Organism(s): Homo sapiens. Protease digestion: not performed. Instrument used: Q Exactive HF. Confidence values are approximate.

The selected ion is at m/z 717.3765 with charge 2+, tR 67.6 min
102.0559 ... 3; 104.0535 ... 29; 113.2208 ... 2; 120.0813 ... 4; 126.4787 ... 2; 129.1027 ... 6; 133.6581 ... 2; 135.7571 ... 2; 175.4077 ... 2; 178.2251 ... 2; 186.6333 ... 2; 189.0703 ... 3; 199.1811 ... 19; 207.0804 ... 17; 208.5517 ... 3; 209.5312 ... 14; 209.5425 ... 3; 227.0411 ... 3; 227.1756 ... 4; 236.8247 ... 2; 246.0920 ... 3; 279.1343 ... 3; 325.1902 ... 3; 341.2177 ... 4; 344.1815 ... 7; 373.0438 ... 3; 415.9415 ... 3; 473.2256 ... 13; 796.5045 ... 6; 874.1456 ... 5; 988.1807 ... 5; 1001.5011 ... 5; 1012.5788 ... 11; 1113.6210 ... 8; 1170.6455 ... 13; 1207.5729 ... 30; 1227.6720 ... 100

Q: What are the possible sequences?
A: LINVRLSSETGGMG
Probability: 99%

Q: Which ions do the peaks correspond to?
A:
1227.6720	b12
1207.5729	y12
104.0535	imm(M)
199.1811	a2
207.0804	y2
1170.6455	b11
1012.5788	b9
1113.6210	b10
796.5045	b7
227.1756	b2
341.2177	b3
102.0559	imm(E)
189.0703	y2-H2O
246.0920	y3-H2O

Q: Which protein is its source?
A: Poly(rC)-binding protein 2 (PCBP2, Q15366), residues 350 to 363.

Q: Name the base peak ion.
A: m/z 1227.6720 is labelled b12, which refers to the first 12 residues (LINVRLSSETGG), charge 1+.

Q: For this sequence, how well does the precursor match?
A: Expected m/z 717.3745; deviation +2.8 ppm.